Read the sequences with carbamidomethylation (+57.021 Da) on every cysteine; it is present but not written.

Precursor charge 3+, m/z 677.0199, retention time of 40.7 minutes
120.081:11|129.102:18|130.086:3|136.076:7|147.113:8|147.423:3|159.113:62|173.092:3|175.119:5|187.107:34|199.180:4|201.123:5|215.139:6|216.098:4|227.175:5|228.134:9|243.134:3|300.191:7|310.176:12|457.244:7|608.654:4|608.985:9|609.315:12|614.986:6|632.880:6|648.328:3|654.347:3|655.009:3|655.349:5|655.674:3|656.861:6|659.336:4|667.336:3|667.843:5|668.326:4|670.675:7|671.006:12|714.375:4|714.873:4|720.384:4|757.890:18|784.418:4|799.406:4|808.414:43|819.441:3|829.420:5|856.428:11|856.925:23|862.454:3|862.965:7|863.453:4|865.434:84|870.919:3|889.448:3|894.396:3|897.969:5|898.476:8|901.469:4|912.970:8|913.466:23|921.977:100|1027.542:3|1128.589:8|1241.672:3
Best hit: SVINTSDAITDKDIVFYK - 99%
Chemical formula: C91H145N21O31 | Calculated monoisotopic mass: 2028.0415 Da | Precursor error: -1.8 ppm | Matched intensity: 77%
Labelled peaks: immonium F at 120.081, y1-H2O at 129.102, y1-NH3 at 130.086, immonium Y at 136.076, y1 at 147.113, a2 at 159.113, b2 at 187.107, internal IT at 215.139, internal NT at 216.098, internal IN at 228.134, b3 at 300.191, y2 at 310.176, y3 at 457.244, y16^3 at 614.986, y11^2 at 656.861, y12^2 at 714.375, y12^2+i at 714.873, y13^2 at 757.890, y6 at 784.418, y14-H2O^2 at 799.406, y14^2 at 808.414, y15-H2O^2 at 856.428, y15-NH3^2 at 856.925, y15^2 at 865.434, b9 at 901.469, y16-H2O^2 at 912.970, y16-NH3^2 at 913.466, y16^2 at 921.977, y8 at 1027.542, y9 at 1128.589, y10 at 1241.672

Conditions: Experimental condition: run type: standard. Fragment ions were generated by HCD. No biological sample was used; the peptides were synthesised.